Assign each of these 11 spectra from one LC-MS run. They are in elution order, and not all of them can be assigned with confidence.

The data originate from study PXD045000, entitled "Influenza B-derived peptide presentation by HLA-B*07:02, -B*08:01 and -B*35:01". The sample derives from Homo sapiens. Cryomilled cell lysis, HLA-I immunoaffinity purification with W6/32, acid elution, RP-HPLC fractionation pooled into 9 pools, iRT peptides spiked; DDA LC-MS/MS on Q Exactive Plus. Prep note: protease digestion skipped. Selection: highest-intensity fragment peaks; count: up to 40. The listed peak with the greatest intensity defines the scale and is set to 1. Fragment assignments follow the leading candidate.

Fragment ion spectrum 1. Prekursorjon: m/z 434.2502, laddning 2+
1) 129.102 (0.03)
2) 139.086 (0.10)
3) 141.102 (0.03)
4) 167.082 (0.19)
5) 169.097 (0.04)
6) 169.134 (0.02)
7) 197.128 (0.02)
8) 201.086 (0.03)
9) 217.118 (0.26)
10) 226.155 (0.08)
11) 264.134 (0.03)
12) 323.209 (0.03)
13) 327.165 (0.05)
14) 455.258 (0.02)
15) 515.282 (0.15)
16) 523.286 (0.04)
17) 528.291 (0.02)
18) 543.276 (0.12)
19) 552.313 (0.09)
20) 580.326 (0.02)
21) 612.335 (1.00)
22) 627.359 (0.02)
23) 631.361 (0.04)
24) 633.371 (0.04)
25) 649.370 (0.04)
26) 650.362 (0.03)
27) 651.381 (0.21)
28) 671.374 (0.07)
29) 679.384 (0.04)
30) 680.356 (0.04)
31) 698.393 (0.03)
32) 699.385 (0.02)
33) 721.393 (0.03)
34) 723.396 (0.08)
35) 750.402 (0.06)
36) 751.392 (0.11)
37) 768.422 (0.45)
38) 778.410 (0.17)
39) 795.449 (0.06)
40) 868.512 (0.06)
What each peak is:
217.118: y2
543.276: y6
671.374: y7
768.422: y8
197.128: b2
651.381: b7
751.392: y8-NH3
633.371: b7-H2O
169.134: a2
323.209: internal PKP
327.165: internal PGTA
552.313: internal PKPGTA
Peptide call: VPKPGTAPT (confidence 90%)
Mass error: -0.4 ppm
Backbone bonds with an ion: 4 of 8

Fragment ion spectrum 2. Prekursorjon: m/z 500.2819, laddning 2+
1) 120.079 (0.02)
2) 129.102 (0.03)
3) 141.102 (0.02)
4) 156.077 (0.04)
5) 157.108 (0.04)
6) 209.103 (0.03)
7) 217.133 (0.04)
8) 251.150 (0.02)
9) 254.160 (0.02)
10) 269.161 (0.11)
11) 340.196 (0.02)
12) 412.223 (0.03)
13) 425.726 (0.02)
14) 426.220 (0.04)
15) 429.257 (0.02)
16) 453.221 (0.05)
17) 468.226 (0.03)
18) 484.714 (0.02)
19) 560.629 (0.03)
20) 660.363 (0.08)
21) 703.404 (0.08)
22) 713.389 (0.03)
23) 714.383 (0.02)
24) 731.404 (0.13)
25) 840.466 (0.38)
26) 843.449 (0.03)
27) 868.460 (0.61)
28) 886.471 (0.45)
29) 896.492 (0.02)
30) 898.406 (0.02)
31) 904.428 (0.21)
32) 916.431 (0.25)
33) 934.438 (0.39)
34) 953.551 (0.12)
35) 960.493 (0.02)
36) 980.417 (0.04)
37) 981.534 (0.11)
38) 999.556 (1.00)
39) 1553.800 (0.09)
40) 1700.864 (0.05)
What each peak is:
269.161: y2
340.196: y3
843.449: y7
254.160: b2
660.363: b5
731.404: b6
868.460: b7
251.150: y2-H2O
713.389: b6-H2O
425.726: b7-H2O++
426.220: b7-NH3++
703.404: a6
840.466: a7
999.556: parent
120.079: F immonium
Peptide call: RPFMKAHL (confidence 90%)
Mass error: +0.9 ppm
Backbone bonds with an ion: 5 of 7

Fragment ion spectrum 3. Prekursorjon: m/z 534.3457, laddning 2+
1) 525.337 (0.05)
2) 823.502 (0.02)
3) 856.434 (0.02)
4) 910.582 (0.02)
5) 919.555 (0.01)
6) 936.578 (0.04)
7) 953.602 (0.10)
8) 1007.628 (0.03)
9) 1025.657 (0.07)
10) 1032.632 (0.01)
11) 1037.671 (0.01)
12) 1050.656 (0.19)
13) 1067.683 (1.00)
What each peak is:
823.502: b7
936.578: b8
919.555: b8-NH3
525.337: parent-H2O++
1067.683: parent
Peptide call: GPRLSRRIL (confidence 75%)

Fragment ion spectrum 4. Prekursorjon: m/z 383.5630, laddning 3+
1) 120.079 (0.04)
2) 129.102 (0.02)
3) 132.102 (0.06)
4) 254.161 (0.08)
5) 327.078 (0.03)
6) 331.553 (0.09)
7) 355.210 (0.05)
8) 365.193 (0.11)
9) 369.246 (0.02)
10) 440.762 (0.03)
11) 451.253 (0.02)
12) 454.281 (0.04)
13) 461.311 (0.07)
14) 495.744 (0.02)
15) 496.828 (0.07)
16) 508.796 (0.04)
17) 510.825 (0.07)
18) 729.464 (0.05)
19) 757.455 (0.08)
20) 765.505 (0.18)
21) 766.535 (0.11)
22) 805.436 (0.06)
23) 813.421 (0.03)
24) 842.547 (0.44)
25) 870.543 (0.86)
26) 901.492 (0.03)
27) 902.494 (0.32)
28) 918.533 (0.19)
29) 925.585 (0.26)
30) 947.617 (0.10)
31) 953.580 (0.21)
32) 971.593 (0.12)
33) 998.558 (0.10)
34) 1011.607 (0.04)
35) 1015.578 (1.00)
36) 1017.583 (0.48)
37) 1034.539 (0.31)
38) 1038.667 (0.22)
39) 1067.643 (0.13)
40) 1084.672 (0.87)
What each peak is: no assignments
Peptide call: no confident match

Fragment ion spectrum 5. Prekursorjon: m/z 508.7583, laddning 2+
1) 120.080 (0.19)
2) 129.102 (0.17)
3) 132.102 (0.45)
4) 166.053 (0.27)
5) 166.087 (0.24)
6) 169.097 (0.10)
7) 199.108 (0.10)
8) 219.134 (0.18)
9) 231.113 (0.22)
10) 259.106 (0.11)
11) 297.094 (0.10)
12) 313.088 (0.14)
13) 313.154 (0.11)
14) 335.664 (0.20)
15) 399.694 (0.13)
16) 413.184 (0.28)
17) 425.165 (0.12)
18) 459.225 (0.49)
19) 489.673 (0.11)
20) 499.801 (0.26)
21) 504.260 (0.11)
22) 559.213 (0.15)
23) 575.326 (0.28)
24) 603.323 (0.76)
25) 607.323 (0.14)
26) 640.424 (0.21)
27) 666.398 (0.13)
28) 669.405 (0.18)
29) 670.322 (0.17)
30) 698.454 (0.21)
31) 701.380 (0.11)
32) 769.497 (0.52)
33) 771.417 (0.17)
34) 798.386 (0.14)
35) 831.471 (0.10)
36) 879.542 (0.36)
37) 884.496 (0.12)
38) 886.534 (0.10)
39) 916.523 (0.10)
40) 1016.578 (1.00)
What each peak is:
132.102: y1
219.134: y2
199.108: b2
459.225: b4
670.322: b6
798.386: b7
Peptide call: TPLM[Oxidation]PNQSI (confidence 90%)
Mass error: +1.2 ppm
Backbone bonds with an ion: 5 of 8

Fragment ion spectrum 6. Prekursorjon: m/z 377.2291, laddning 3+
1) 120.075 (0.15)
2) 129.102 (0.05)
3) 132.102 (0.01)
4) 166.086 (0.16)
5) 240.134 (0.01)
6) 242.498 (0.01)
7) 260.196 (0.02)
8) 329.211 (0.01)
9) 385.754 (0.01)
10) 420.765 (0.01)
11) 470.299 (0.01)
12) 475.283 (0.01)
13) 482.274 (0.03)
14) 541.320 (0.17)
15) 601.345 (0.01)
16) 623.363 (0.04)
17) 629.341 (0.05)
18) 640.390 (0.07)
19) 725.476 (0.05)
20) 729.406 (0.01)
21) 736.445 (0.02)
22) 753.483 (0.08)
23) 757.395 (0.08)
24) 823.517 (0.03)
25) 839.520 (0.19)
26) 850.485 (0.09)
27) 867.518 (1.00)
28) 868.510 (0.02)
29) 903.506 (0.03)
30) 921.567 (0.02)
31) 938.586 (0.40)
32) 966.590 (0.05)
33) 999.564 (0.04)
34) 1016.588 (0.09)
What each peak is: no assignments
Peptide call: unidentified

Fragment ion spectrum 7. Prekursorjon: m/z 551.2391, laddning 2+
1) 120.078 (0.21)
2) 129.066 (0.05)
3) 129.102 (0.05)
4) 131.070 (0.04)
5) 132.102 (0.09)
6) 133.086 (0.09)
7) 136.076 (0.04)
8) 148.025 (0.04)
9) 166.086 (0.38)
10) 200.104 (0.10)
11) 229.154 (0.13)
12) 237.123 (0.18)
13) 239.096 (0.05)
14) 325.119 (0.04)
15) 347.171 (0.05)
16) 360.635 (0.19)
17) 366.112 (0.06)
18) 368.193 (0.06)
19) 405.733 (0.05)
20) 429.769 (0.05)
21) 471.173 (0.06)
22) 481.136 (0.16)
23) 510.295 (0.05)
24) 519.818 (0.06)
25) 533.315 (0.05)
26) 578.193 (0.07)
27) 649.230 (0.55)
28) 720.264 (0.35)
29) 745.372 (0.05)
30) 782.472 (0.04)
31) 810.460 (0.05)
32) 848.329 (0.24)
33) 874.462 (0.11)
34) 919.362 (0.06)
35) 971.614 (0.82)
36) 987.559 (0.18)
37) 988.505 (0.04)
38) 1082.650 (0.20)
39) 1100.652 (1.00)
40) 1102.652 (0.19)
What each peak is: no assignments
Peptide call: unknown

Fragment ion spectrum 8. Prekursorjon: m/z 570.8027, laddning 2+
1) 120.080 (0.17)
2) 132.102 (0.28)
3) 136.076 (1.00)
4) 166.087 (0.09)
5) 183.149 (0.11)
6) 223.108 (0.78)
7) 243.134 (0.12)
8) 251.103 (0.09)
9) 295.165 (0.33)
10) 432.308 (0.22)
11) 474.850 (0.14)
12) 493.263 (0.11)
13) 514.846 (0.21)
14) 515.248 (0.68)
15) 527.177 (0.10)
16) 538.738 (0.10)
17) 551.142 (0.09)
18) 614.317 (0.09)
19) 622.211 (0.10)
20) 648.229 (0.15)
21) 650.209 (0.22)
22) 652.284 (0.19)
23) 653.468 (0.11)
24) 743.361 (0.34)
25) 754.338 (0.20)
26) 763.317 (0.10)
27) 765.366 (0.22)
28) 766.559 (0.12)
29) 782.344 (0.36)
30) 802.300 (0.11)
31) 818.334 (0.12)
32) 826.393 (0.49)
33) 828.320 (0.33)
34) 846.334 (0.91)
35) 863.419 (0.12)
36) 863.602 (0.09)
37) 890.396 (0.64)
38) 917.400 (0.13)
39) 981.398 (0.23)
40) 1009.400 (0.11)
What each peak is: no assignments
Peptide call: unassigned

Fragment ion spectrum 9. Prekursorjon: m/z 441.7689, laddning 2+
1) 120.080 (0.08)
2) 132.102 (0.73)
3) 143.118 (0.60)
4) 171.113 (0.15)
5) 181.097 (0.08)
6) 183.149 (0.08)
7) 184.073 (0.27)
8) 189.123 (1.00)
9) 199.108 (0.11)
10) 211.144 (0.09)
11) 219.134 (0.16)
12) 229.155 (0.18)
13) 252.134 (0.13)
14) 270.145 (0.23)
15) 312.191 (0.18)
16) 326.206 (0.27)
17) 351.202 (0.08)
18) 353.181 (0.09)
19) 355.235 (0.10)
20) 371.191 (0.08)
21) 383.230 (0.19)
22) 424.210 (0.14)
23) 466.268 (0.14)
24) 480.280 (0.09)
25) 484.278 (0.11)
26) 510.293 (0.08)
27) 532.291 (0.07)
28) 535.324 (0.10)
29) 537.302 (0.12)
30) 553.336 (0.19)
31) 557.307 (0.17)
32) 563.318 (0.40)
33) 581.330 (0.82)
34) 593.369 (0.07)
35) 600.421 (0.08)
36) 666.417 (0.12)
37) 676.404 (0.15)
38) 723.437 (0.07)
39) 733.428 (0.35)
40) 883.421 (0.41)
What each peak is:
132.102: y1
189.123: y2
199.108: b2
312.191: b3
510.293: b5
581.330: b6
355.235: y4-H2O
553.336: y6-H2O
666.417: y7-H2O
181.097: b2-H2O
563.318: b6-H2O
676.404: b7-H2O
733.428: b8-H2O
171.113: a2
183.149: internal PL-CO
211.144: internal PL
252.134: internal PTA-H2O
270.145: internal PTA
383.230: internal LPTA
480.280: internal PLPTA
593.369: internal PLPTAL
Peptide call: TPLPTALGL (confidence 95%)
Mass error: +1.2 ppm
Backbone bonds with an ion: 6 of 8

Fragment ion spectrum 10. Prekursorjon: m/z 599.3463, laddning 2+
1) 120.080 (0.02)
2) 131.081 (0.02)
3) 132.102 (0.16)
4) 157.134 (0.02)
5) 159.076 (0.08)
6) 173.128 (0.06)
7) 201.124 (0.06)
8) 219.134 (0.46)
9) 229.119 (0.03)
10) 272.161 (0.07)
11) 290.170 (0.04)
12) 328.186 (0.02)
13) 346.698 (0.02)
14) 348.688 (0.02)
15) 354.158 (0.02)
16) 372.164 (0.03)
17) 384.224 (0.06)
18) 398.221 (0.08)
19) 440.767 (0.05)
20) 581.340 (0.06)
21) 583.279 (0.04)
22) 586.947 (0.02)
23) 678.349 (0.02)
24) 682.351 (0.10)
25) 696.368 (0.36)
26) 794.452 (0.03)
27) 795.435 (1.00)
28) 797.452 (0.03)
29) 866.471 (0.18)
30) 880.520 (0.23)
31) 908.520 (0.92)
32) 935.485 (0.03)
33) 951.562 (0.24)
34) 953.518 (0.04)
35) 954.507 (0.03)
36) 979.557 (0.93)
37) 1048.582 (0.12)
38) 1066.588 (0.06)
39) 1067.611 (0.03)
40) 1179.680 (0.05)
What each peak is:
132.102: y1
219.134: y2
290.170: y3
581.340: b5
696.368: b6
348.688: b6++
795.435: b7
398.221: b7++
908.520: b8
979.557: b9
1066.588: b10
201.124: y2-H2O
272.161: y3-H2O
1048.582: b10-H2O
880.520: a8
951.562: a9
131.081: internal AS-CO
159.076: internal AS
328.186: internal DVL
682.351: internal PRVDDV
Peptide call: LPRVDDVLASL (confidence 98%)
Mass error: +1.3 ppm
Backbone bonds with an ion: 6 of 10

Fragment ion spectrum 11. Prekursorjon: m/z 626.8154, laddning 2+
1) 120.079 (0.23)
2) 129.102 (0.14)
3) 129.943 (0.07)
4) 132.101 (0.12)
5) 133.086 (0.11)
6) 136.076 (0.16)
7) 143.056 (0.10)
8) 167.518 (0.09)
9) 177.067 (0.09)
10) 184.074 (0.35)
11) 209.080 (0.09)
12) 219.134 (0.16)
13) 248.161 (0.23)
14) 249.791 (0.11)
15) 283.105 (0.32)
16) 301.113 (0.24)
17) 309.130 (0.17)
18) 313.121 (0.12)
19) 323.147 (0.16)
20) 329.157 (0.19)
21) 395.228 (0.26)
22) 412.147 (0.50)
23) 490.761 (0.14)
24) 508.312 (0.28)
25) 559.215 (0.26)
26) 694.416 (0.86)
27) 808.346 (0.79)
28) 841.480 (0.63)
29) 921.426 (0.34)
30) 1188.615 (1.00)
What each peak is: no assignments
Peptide call: none found